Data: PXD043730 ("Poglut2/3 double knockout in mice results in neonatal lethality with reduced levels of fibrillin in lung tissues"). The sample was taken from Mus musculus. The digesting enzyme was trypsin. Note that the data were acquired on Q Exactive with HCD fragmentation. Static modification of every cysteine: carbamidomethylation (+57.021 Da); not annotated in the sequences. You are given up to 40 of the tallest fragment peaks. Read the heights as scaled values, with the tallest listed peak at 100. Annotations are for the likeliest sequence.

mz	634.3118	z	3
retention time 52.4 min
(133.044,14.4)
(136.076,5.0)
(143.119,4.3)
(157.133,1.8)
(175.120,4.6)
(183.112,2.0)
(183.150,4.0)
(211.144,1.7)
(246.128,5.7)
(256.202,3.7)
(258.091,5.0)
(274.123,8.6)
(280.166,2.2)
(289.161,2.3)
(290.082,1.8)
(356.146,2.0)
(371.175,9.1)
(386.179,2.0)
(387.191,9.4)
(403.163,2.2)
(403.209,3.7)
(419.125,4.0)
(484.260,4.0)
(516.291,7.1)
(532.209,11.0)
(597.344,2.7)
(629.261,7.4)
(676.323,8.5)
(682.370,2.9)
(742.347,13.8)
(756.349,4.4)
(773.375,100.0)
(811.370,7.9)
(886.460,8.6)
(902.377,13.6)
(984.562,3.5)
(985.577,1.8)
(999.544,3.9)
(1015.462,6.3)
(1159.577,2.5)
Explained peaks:
ion	m/z
y1	175.120
y3	289.161
y4	403.209
y5	516.291
y6	676.323
y7	773.375
y7²⁺	387.191
y8	886.460
y9	999.544
y10	1159.577
b2	274.123
b3	403.163
b4	532.209
b5	629.261
b6	742.347
b7	902.377
b8	1015.462
y4-NH3	386.179
y7-NH3	756.349
a2	246.128
PI-CO internal	183.150
PI internal	211.144
PC internal	258.091
CE internal	290.082
EEP internal	356.146
PIC internal	371.175
CEE internal	419.125
PICI internal	484.260
PICIL internal	597.344
imm(C(cam))	133.044
Possible sequences: {"LCEEPICILPCLNGGR": "confident"}
Elemental formula: C79H133N23O25S3
Explained intensity: 89%
From protein: Sushi, von Willebrand factor type A, EGF and pentraxin domain-containing protein 1 (Svep1, A2AVA0)
Organism: Mus musculus
Observed mass: 1899.914 Da